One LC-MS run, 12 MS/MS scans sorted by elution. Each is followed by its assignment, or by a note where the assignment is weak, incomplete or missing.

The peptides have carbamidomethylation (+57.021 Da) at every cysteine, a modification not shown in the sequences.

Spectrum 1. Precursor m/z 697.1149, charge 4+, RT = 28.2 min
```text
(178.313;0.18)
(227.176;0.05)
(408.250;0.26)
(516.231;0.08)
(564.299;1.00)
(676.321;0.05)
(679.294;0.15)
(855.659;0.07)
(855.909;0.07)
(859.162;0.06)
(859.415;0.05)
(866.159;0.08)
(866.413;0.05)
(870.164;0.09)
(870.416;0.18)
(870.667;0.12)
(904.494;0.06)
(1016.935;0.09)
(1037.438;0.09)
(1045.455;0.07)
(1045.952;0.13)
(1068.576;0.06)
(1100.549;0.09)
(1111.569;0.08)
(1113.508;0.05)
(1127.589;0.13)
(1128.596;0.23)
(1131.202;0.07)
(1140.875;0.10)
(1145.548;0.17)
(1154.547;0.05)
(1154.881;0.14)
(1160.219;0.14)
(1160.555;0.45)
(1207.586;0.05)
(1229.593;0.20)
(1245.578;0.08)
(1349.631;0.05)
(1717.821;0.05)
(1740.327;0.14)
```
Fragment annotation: no ion series assigned
Peptide call: not identified

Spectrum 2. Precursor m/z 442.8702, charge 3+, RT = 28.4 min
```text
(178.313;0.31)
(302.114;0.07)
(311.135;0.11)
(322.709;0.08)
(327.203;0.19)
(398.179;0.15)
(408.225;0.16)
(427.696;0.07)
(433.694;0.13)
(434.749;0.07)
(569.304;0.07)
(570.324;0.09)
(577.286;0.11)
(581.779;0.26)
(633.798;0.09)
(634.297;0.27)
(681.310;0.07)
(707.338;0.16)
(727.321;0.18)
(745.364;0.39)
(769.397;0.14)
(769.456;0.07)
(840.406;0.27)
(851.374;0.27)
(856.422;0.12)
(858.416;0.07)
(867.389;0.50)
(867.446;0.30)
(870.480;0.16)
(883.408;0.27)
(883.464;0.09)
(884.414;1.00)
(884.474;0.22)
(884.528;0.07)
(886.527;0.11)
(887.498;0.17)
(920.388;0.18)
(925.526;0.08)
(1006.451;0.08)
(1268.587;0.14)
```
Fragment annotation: c3 at 408.225, c10^2 at 581.779, c6 at 707.338, z8 at 920.388, c9 at 1006.451
Peptide call: DFKSPDDPSRY
ID confidence: 90%
Other possibilities: nothing close

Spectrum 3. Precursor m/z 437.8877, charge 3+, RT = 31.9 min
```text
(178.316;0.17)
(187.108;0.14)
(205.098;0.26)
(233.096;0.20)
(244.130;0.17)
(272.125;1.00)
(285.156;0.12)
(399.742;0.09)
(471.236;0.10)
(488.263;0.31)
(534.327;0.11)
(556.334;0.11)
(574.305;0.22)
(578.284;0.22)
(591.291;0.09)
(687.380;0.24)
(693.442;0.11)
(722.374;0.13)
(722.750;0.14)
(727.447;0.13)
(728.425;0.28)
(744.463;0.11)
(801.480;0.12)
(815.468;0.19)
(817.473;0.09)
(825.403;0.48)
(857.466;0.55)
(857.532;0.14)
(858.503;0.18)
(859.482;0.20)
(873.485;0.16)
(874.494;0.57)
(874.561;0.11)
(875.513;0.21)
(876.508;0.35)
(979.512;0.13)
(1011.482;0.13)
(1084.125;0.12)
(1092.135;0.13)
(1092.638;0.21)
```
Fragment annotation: b3 at 285.156, b4 at 471.236, c4 at 488.263, c10^2 at 574.305, y9^2 at 578.284, z5 at 591.291, c6 at 722.374, z7 at 825.403, c8 at 979.512, z8 at 1011.482
Peptide call: GVQWHPEKAPY
ID confidence: 99%
Other possibilities: nothing close

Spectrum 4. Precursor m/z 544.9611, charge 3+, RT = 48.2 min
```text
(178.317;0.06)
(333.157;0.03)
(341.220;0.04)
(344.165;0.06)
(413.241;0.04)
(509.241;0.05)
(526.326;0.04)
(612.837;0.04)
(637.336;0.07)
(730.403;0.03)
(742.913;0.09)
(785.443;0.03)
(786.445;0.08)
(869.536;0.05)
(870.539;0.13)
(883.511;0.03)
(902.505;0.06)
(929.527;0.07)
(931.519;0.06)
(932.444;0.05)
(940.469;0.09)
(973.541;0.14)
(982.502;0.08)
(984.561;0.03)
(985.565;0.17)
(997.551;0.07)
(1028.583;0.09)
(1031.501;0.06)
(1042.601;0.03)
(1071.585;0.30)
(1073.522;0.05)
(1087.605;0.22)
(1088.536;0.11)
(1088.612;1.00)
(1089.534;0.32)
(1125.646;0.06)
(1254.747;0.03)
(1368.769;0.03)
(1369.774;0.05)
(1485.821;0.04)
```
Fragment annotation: c4 at 509.241, c11^2 at 612.837, c5 at 637.336, c13^2 at 742.913, z9 at 997.551, z10 at 1125.646, z11+H at 1254.747, z12 at 1368.769, z12+H at 1369.774
Peptide call: M[Oxidation]TDKKKISATSIFF
ID confidence: 90%
Other possibilities: nothing close

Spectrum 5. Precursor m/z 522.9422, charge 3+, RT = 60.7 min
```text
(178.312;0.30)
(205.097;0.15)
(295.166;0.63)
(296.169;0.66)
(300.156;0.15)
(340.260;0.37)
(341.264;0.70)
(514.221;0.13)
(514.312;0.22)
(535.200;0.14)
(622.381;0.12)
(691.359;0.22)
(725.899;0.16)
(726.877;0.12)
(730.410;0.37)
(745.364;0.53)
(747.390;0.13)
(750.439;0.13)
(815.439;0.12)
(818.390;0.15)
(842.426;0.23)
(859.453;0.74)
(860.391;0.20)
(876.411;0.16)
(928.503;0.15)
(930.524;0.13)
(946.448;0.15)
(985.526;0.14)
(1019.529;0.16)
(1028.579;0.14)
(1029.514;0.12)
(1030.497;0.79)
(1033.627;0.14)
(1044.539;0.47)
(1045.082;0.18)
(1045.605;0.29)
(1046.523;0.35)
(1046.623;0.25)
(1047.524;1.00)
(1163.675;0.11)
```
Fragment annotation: c5 at 535.200, z6 at 622.381, c13^2 at 691.359, c14^2 at 726.877, z14^2 at 747.390, z7 at 750.439, c8 at 818.390, c9 at 946.448, z10 at 1033.627, z11+H at 1163.675
Peptide call: GESDELIGQKVAHAL
ID confidence: 90%
Other possibilities: nothing close

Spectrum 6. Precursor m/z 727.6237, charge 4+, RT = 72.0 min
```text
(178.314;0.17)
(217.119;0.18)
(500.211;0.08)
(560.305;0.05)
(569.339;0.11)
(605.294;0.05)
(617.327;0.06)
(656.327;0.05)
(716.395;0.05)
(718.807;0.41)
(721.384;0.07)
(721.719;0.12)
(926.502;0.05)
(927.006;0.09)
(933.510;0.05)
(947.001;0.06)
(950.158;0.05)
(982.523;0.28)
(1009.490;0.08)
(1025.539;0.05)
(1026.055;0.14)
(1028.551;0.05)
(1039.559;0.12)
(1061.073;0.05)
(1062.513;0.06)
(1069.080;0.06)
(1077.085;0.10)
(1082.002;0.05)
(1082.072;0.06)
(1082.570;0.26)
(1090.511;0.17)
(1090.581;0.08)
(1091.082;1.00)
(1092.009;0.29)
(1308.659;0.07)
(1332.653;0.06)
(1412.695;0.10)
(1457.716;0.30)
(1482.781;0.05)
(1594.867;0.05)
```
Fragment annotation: c8 at 1009.490, z17^2 at 1028.551
Peptide call: YIVACDNRDQRRDPPQYPVVPVHL
ID confidence: 60%
Other possibilities: nothing close

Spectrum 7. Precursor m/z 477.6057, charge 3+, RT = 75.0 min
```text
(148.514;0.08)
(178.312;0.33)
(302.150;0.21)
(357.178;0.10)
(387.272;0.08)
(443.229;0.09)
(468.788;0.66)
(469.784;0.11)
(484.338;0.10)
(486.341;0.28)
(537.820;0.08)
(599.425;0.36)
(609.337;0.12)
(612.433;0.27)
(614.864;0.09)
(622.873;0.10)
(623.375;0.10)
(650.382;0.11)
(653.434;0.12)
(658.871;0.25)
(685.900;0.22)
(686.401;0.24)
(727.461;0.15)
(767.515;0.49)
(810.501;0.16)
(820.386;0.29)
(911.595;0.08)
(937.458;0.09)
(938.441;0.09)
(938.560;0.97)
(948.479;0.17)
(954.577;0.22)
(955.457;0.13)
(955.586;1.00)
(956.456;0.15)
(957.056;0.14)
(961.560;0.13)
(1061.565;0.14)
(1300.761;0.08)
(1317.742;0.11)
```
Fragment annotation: b4 at 357.178, y3 at 387.272, z4 at 484.338, y9^2 at 537.820, c11^2 at 609.337, z5 at 612.433, z11^2 at 614.864, y11^2 at 622.873, y11^2+i at 623.375, z12^2 at 650.382, c12^2 at 658.871, z6 at 727.461, c8 at 820.386, c9 at 948.479, z8 at 961.560, c10 at 1061.565, z12+H at 1300.761
Peptide call: DAAVPAYDKIRVL
ID confidence: 99%
Other possibilities: nothing close

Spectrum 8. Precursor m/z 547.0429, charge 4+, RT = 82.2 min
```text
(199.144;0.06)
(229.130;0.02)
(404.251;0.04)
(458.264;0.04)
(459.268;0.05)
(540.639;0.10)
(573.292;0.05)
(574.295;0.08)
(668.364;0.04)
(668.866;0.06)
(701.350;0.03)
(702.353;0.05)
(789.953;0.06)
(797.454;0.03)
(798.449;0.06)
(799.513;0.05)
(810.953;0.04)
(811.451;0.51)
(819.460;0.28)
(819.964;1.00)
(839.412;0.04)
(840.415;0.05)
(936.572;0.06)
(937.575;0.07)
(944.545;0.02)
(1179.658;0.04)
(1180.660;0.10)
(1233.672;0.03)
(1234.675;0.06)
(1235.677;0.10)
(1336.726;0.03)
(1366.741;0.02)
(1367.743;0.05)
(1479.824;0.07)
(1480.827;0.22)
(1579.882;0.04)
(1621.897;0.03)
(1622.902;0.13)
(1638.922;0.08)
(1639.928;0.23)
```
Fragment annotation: y12-H2O at 1367.743
Peptide call: GKESLREVQLEELEAARDL
ID confidence: 55%
Other possibilities: nothing close

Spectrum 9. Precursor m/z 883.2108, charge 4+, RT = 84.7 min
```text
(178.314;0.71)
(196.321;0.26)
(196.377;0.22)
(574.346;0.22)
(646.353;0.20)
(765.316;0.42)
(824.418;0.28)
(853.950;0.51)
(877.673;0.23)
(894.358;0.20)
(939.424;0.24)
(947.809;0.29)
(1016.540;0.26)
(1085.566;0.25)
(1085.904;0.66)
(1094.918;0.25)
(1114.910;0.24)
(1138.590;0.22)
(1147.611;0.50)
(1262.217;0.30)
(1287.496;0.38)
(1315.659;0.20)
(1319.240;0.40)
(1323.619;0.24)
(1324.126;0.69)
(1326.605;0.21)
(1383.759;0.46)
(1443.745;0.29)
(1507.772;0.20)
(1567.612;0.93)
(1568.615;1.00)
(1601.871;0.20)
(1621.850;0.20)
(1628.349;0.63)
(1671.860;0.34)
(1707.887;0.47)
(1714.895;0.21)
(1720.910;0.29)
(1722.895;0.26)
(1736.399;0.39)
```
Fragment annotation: c7 at 646.353, z6 at 765.316, z7 at 894.358, c11 at 1016.540, z30^3 at 1085.566, c31^3 at 1085.904, c25^2 at 1262.217, z23^2 at 1315.659, c26^2 at 1319.240, c27^2 at 1383.759, c31^2 at 1628.349, y32^2 at 1714.895
Peptide call: TASAGIQVVGDDLTVTNPKRIAKAVNEKSCNCL
ID confidence: 90%
Other possibilities: nothing close

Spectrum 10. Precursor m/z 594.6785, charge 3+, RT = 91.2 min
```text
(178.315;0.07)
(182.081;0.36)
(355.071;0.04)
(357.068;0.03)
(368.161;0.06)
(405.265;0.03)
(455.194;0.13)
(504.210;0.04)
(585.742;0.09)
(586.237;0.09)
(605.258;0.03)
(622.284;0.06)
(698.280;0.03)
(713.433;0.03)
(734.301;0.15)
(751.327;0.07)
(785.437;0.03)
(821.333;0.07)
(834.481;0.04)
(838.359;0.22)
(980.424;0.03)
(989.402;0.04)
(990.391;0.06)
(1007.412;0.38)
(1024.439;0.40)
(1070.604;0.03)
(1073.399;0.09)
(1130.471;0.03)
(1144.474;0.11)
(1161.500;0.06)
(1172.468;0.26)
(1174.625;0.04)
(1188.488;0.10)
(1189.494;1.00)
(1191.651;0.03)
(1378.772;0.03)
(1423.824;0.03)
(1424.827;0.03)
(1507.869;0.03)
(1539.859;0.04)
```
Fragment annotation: c3 at 405.265, z6 at 713.433, c7 at 785.437, c15^2 at 834.481, c10 at 1070.604, z13 at 1378.772, c13-H at 1423.824, c13 at 1424.827, z14+H at 1507.869, c14 at 1539.859
Peptide call: KMKGPEPVVSQIIDKL
ID confidence: 90%
Other possibilities: nothing close

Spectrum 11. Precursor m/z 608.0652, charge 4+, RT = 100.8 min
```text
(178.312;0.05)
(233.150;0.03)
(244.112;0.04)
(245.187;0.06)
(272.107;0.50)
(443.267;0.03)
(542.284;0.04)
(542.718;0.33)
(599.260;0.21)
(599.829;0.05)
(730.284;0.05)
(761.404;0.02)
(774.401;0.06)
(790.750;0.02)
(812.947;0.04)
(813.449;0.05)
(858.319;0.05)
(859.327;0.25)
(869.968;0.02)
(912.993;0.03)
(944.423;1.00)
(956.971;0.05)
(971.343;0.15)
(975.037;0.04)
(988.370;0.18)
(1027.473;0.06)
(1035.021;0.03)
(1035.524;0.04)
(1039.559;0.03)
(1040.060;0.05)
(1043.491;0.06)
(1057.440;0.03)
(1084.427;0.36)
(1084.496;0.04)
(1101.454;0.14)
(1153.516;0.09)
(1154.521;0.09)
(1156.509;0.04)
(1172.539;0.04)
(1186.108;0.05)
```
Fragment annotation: z15^2 at 812.947, z15^2+i at 813.449, z16^2 at 869.968, c18^2 at 956.971, z18^2 at 975.037, c19^2 at 1035.021, c19^2+i at 1035.524, z19^2 at 1039.559, z19^2+i at 1040.060, b10-NH3 at 1172.539
Peptide call: DYGEIPNFPRSTVPGHAGRLVF
ID confidence: 90%
Other possibilities: nothing close

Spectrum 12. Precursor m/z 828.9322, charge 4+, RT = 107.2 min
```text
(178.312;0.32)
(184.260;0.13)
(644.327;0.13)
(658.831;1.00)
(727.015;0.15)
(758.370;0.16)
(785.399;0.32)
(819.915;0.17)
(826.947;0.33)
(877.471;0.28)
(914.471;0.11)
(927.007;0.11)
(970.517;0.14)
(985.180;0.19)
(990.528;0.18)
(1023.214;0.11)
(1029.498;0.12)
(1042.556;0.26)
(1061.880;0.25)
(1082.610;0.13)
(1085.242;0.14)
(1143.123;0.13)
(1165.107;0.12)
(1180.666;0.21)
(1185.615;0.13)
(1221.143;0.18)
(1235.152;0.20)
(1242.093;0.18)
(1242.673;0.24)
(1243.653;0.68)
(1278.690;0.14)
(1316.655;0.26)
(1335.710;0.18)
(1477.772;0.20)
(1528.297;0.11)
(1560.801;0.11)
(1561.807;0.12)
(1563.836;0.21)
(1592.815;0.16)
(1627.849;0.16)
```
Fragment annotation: c6 at 644.327, c7 at 758.370, c14^2 at 826.947, c15^2 at 877.471, c8 at 914.471, c16^2 at 927.007, z26^3 at 985.180, y26^3 at 990.528, c9 at 1029.498, c28^3 at 1042.556, z28^3 at 1061.880, z20^2 at 1143.123, z22^2 at 1278.690, z23^2 at 1335.710, z14 at 1560.801, z14+H at 1561.807
Peptide call: IETDPANRDRRTPITVVKQGFEPPSFVGW
ID confidence: 90%
Other possibilities: nothing close

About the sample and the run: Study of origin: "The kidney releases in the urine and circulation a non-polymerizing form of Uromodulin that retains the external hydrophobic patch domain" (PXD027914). Sampled organism(s): Homo sapiens. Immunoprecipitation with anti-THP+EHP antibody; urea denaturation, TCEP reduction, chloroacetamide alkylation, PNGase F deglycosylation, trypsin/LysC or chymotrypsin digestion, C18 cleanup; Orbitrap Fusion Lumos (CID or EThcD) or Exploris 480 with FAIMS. Sample conditions: method: Orbitrap Fusion Lumos, chymotrypsin digest, EThcD. Peptides were generated by digestion with chymotrypsin. Fragmentation mode: EThcD.